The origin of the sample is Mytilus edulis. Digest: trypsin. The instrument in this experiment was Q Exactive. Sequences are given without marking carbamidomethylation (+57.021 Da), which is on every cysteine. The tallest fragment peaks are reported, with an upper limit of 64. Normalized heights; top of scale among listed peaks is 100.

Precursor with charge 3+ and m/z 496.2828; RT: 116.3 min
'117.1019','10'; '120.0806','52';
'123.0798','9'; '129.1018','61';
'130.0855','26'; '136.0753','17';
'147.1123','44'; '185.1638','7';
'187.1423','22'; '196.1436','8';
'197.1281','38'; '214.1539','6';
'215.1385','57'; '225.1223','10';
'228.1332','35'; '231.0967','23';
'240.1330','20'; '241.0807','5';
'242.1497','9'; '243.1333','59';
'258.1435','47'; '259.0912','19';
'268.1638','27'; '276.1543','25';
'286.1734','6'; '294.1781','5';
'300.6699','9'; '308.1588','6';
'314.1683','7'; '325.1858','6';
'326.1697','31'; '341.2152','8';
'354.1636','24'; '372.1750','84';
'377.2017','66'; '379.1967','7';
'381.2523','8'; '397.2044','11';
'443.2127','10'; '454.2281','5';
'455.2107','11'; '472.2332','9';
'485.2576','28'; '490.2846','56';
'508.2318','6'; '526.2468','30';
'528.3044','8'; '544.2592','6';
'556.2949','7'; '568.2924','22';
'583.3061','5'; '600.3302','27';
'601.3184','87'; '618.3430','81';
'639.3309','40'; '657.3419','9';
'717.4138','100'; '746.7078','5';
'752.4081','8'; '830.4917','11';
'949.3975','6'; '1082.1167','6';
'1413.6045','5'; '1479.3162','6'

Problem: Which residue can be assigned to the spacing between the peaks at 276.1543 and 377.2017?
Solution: The gap amounts to 101.0474; the matching residue is threonine (T) at residue mass 101.0477.

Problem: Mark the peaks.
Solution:
- 147.11: y1
- 276.15: y2
- 377.20: y3
- 490.28: y4
- 618.34: y5
- 717.41: y6
- 830.49: y7
- 243.13: b2
- 372.18: b3
- 485.26: b4
- 556.29: b5
- 657.34: b6
- 129.10: y1-H2O
- 130.09: y1-NH3
- 258.14: y2-H2O
- 600.33: y5-H2O
- 601.32: y5-NH3
- 300.67: y5-H2O^2
- 225.12: b2-H2O
- 354.16: b3-H2O
- 639.33: b6-H2O
- 215.14: a2
- 528.30: a5
- 214.15: QL-CO internal
- 228.13: VQ internal
- 231.10: TE internal
- 241.08: EE-H2O internal
- 242.15: QL internal
- 259.09: EE internal
- 268.16: LAT-H2O internal
- 286.17: LAT internal
- 314.17: ELA internal
- 341.22: LVQ internal
- 443.21: EELA internal

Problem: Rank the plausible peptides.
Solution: IEELATLVQLTEK
Confidence in the match: 0.99

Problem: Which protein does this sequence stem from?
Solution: LRPPRC (MEDL_48051, A0A8S3TNW7), residues 851 to 863.